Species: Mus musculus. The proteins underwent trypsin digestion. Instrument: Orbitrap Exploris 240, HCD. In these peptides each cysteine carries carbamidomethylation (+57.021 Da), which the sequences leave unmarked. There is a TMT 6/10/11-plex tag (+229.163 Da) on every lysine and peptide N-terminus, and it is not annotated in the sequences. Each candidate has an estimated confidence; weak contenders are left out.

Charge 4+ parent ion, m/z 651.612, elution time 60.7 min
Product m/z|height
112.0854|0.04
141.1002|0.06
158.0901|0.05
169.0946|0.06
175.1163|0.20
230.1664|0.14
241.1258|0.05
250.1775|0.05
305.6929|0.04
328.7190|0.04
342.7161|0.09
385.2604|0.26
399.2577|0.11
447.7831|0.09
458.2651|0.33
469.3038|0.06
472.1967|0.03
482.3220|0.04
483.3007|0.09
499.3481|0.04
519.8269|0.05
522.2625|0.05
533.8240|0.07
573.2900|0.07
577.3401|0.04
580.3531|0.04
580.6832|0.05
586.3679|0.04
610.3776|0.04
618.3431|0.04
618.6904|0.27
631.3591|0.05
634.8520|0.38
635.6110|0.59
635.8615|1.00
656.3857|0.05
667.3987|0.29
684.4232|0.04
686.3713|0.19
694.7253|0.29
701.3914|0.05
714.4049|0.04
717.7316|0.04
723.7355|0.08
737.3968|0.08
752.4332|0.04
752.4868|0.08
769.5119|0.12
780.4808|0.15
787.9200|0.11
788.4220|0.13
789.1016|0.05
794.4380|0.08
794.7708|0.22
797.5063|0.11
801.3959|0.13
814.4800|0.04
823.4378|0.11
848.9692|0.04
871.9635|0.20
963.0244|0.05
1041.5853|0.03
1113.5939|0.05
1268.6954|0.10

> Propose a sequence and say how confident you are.
* IRQGLPATSDIKDIDSLM(ox)R - high, 99%

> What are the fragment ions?
175.1163 y(1); 522.2625 y(4); 499.3481 b(2); 250.1775 b(2)(2+); 684.4232 b(4); 342.7161 b(4)(2+); 797.5063 b(5); 399.2577 b(5)(2+); 447.7831 b(6)(2+); 483.3007 b(7)(2+); 533.8240 b(8)(2+); 577.3401 b(9)(2+); 1268.6954 b(10); 634.8520 b(10)(2+); 580.3531 b(12)(3+); 618.6904 b(13)(3+); 656.3857 b(14)(3+); 1041.5853 b(15)(2+); 694.7253 b(15)(3+); 723.7355 b(16)(3+); 158.0901 y(1)-NH3; 458.2651 y(4)-CH4SO; 573.2900 y(5)-CH4SO; 686.3713 y(6)-CH4SO; 801.3959 y(7)-CH4SO; 482.3220 b(2)-NH3; 610.3776 b(3)-NH3; 305.6929 b(3)-NH3(2+); 667.3987 b(4)-NH3; 780.4808 b(5)-NH3; 769.5119 a(5); 635.6110 prec-CH4SO(4+); 472.1967 int PATSD; 586.3679 int DIK; 701.3914 int DIKD; 112.0854 immonium R-NH3; 230.1664 cleaved tag; 580.6832 b(12)(3+) iso1; 635.8615 prec-CH4SO(4+) iso1

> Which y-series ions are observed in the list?
y1 and y4.

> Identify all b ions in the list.
b2, b4, b5, b6, b7, b8, b9, b10, b12, b13, b14, b15 and b16.

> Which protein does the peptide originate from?
Phospholipid-transporting ATPase IA (Atp8a1, P70704), residues 196 to 214.

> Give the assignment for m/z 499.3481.
The peak at m/z 499.3481 is the ion b(2), which here means the first 2 residues (IR), charge 1+.